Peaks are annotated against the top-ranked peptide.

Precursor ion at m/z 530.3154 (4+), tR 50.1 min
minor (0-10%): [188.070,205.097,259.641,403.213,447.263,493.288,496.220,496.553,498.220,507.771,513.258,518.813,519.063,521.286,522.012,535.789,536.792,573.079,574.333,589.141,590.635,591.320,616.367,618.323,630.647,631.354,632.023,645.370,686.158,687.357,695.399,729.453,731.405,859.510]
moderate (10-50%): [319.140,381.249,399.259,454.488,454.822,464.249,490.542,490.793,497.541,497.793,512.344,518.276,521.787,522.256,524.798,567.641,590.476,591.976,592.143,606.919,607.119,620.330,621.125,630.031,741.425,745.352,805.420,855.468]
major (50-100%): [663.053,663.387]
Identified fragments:
ion	m/z
b18³⁺ iso1	663.387
b18³⁺	663.053
b9²⁺	524.798
b17³⁺	630.031
b10²⁺	574.333
b11²⁺	631.354
y7	729.453
b12²⁺	695.399
y6	616.367
Suggested sequence: RVRPPALEEVNKIKEGAVL - good, 90%
Calculated mass: 2117.2321 Da
Mass error: +0.2 ppm
Share of listed intensity explained: 23%
Cleavages seen: 7 of 18
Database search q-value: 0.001
Protein match: NAD(P) transhydrogenase, mitochondrial (CHLRE_01g054500v5, A8JCP5)
Residues whose order the peaks leave open: R1-E9, K14-A17

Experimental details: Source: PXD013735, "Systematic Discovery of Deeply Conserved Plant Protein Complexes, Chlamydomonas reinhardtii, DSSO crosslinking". Sample: Chlamydomonas reinhardtii. Co-fractionation and crosslinking mass spectrometry to discover conserved protein complexes in Chlamydomonas reinhardtii. A native cell extract was separated by size exclusion chromatography. Each fraction was crosslinked with DSSO and digested with trypsin or chymotrypsin, and each digest was run twice. Sample details: run type: fraction series; strain: UTEX 90; material: whole-cell native extract; treatment: DSSO crosslinking (0.5 mM, 1 hour); extract: size exclusion chromatography fraction of native extract; fraction: SEC fraction 6. Protease for the digest: chymotrypsin. Setup: Orbitrap Fusion Lumos, CID.